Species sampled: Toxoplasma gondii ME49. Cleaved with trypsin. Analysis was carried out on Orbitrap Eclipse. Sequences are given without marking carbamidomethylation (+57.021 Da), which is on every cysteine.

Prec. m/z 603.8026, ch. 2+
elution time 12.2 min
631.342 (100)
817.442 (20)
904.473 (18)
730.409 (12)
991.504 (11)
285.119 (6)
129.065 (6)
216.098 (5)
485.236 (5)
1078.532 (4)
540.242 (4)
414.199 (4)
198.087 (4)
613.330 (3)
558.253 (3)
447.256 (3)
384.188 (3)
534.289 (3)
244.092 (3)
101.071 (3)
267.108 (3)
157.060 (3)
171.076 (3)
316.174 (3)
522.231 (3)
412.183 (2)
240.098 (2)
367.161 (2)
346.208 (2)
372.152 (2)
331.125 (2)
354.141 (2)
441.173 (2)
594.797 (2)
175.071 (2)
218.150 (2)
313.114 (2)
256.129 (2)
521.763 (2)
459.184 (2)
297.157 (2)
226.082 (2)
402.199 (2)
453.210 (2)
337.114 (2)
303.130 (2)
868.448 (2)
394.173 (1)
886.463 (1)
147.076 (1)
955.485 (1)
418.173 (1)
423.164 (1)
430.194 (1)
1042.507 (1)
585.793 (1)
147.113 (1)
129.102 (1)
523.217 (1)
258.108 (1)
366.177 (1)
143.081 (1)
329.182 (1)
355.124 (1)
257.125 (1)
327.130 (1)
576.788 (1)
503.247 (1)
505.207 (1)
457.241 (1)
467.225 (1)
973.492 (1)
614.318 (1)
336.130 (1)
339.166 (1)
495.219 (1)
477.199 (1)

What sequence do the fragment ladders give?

The precursor at m/z 603.8026 with charge 2+ has a neutral mass of 1205.591 Da.

y series, read from the C-terminus, beginning at water plus a proton (19.018):
y1 147.113: +128.095 = K
y2 218.150: +71.037 = A
y3 346.208: +128.058 = Q
y4 447.256: +101.048 = T
y5 534.289: +87.033 = S
y6 631.342: +97.053 = P
y7 730.409: +99.067 = V
y8 817.442: +87.033 = S
y9 904.473: +87.031 = S
y10 991.504: +87.031 = S
y11 1078.532: +87.028 = S
Intact peptide (MH+) less the final y ion: 128.07 = a gap consistent with Q, or A + G

b ions: N-terminus first, starting mass one proton (1.007):
b ion 129.065: +128.058 = a gap consistent with Q, or A + G
b ion 216.098: +87.033 = S
b ion 303.130: +87.032 = S
b ion 477.199: +174.069 = a gap consistent with S + S

These singly charged ions give only part of the sequence: (128.058 Da)SSSSVPSTQAK.

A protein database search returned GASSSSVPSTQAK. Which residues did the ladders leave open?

128.058 Da is GA, whose residues add up to 128.059.
Total: 1205.589 Da calculated, 1205.591 Da from the precursor.

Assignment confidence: 99%
Assigned peaks: 147.113 (y_1+); 218.150 (y_2+); 346.208 (y_3+); 447.256 (y_4+); 534.289 (y_5+); 631.342 (y_6+); 316.174 (y_6++); 730.409 (y_7+); 817.442 (y_8+); 904.473 (y_9+); 991.504 (y_10+); 1078.532 (y_11+); 129.065 (b_2+); 216.098 (b_3+); 303.130 (b_4+); 477.199 (b_6+); 129.102 (y_1-H2O+); 329.182 (y_3-NH3+); 613.330 (y_6-H2O+); 614.318 (y_6-NH3+); 886.463 (y_9-H2O+); 973.492 (y_10-H2O+); 198.087 (b_3-H2O+); 285.119 (b_4-H2O+); 372.152 (b_5-H2O+); 459.184 (b_6-H2O+); 558.253 (b_7-H2O+); 101.071 (a_2+); 594.797 (prec-H2O++); 147.076 (internal-SS-CO); 157.060 (internal-SS-H2O); 175.071 (internal-SS); 414.199 (internal-PSTQ); 485.236 (internal-PSTQA)